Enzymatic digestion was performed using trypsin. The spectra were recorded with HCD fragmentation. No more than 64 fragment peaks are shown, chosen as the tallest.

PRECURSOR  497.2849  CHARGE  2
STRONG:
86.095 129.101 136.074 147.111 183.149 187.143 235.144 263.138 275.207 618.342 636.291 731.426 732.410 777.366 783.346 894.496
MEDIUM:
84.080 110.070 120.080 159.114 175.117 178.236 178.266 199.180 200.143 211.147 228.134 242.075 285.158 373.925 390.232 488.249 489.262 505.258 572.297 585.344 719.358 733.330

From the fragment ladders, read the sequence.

The precursor is at m/z 497.2849, its charge is 2+, and its neutral mass is 992.555 Da.

For the y series, read from the C-terminus and start from water plus a proton (19.018):
y1 147.111: +128.093 = K
y2 275.207: +128.096 = K
y3 390.232: +115.025 = D
y4 505.258: +115.026 = D
y5 618.342: +113.084 = L/I
y6 731.426: +113.084 = L/I
y7 894.496: +163.070 = Y
Remainder from the last y ion to MH+: 99.07 = V

From the N-terminus, the b series, with one proton (1.007) as its origin:
b2 263.138: +262.131 = perhaps V + Y (order unknown)
b? 719.358: +456.220 = an unresolved gap
Interval from the last b ion to the full peptide (MH+ less H2O): 256.19 = maybe K + K

The matching peptide is VYILDDKK; 992.554 Da is its calculated mass. The ladders do not distinguish L from I.

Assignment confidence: 99%
Fragment ions: 147.111: y1, 275.207: y2, 390.232: y3, 505.258: y4, 618.342: y5, 731.426: y6, 894.496: y7, 263.138: b2, 719.358: b6, 129.101: y1-H2O, 235.144: a2, 84.080: immonium K-NH3, 86.095: immonium L/I, 136.074: immonium Y